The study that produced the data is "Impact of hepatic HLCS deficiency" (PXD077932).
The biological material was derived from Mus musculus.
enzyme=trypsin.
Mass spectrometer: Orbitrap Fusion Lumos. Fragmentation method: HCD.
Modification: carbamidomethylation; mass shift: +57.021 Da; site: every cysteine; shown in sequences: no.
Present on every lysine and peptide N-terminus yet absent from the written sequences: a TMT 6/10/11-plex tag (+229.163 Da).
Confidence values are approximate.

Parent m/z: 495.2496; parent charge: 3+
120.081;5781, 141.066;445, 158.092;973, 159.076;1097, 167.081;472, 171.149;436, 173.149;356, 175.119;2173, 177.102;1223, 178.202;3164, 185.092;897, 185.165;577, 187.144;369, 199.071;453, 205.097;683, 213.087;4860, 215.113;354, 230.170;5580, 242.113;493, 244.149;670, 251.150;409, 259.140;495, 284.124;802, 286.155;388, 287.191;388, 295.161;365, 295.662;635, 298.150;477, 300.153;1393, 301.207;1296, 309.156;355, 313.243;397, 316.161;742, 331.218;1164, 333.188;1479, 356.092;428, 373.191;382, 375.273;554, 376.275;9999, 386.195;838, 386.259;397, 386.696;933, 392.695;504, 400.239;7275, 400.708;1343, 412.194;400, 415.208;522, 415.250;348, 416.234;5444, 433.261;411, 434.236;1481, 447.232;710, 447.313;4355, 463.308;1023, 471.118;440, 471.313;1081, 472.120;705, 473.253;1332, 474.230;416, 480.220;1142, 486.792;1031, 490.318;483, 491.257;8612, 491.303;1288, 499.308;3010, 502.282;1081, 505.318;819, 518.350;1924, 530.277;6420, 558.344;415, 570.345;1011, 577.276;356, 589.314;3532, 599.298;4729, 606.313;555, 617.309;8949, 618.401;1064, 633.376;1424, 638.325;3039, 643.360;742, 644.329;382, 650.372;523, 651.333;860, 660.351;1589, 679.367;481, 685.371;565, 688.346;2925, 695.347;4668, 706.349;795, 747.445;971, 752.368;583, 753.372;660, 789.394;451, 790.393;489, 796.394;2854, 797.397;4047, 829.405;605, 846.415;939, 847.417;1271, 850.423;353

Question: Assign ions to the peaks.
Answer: y1 (175.119), y3 (333.188), y4 (434.236), y5 (491.257), y6 (638.325), y7 (695.347), y8 (796.394), b1 (301.207), b2 (416.234), b3 (530.277), b4 (617.309), b5 (688.346), b6 (789.394), b7 (846.415), y1-NH3 (158.092), y2-NH3 (259.140), y3-NH3 (316.161), y5-NH3 (474.230), b4-H2O (599.298), a3 (502.282), a4 (589.314), a5 (660.351), int(SA-H2O) (141.066), int(SA) (159.076), int(GF-CO) (177.102), int(GF) (205.097), F immonium (120.081), tag ion (230.170)

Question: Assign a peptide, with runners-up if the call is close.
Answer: ADNSATGFGTGTR
Estimated confidence: 0.99

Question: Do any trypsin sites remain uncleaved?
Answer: None present.